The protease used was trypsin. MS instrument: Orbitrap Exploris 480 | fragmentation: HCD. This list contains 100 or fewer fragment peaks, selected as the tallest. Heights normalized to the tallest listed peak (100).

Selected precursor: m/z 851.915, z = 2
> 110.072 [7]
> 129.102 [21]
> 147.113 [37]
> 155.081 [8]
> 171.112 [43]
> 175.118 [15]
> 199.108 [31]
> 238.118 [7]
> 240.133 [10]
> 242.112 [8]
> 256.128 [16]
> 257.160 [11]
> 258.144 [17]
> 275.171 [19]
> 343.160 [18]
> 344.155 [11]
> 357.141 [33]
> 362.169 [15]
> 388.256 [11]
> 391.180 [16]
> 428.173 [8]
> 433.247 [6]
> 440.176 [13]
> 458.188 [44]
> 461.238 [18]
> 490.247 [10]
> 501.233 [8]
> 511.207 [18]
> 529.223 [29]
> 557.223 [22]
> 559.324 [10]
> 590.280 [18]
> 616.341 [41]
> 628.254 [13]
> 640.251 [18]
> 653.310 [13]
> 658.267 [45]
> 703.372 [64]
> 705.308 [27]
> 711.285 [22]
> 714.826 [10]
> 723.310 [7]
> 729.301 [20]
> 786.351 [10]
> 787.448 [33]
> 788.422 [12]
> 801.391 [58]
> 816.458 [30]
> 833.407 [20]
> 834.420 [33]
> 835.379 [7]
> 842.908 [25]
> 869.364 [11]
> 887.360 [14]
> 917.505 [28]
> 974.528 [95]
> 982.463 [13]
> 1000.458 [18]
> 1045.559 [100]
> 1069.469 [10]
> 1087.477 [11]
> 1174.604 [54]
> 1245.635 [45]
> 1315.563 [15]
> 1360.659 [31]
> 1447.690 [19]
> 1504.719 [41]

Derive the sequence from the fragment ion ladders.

From precursor m/z 851.915 and charge 2+, the neutral mass comes to 1701.815 Da.

The y-ion series, read from the C-terminus, with a start of 19.018 (water plus a proton):
y1 147.113: +128.095 = K
y2 275.171: +128.058 = Q
y3 388.256: +113.085 = L/I
y5 559.324: +171.068 = a gap that could be G + N
y6 616.341: +57.017 = G
y7 703.372: +87.031 = S
y8 816.458: +113.086 = L/I
y9 917.505: +101.047 = T
y10 974.528: +57.023 = G
y11 1045.559: +71.031 = A
y12 1174.604: +129.045 = E
y13 1245.635: +71.031 = A
y14 1360.659: +115.024 = D
y15 1447.690: +87.031 = S
y16 1504.719: +57.029 = G
From the last y ion to the intact peptide (MH+): 198.10 = a gap that could be P + T

Reading the b ions from the N-terminus, with a proton (1.007) as the start:
b2 199.108: +198.101 = a gap that could be P + T
b3 256.128: +57.020 = G
b4 343.160: +87.032 = S
b5 458.188: +115.028 = D
b6 529.223: +71.035 = A
b7 658.267: +129.044 = E
b8 729.301: +71.034 = A
b10 887.360: +158.059 = a gap that could be A + S, or G + T
b11 1000.458: +113.098 = L/I
b12 1087.477: +87.019 = S
b? 1315.563: +228.086 = a gap that could be M + P, or N + N
Final b -> MH+ less water: 369.25 = residues not identified by this step

So far the sequence reads [198.101]GSDAEAGTLSG[171.068]LQK, with masses in place of the unread parts. Read L as L or I.

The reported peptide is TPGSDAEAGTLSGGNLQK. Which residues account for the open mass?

- TP: calculated 198.100, observed 198.101
- GN: calculated 171.064, observed 171.068
The peptide's calculated mass is 1701.817 Da.

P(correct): 99%
Annotated peaks:
* 129.102 = y1-H2O
* 147.113 = y1
* 155.081 = PG internal
* 171.112 = a2
* 199.108 = b2
* 238.118 = b3-H2O
* 242.112 = PGS internal
* 256.128 = b3
* 257.160 = y2-H2O
* 258.144 = y2-NH3
* 275.171 = y2
* 343.160 = b4
* 357.141 = PGSD internal
* 388.256 = y3
* 440.176 = b5-H2O
* 458.188 = b5
* 501.233 = a6
* 511.207 = b6-H2O
* 529.223 = b6
* 557.223 = PGSDAE internal
* 559.324 = y5
* 616.341 = y6
* 640.251 = b7-H2O
* 658.267 = b7
* 703.372 = y7
* 711.285 = b8-H2O
* 729.301 = b8
* 801.391 = y17(2+)
* 816.458 = y8
* 842.908 = prec-H2O(2+)
* 869.364 = b10-H2O
* 887.360 = b10
* 917.505 = y9
* 974.528 = y10
* 1000.458 = b11
* 1045.559 = y11
* 1069.469 = b12-H2O
* 1087.477 = b12
* 1174.604 = y12
* 1245.635 = y13
* 1315.563 = b15
* 1360.659 = y14
* 1447.690 = y15
* 1504.719 = y16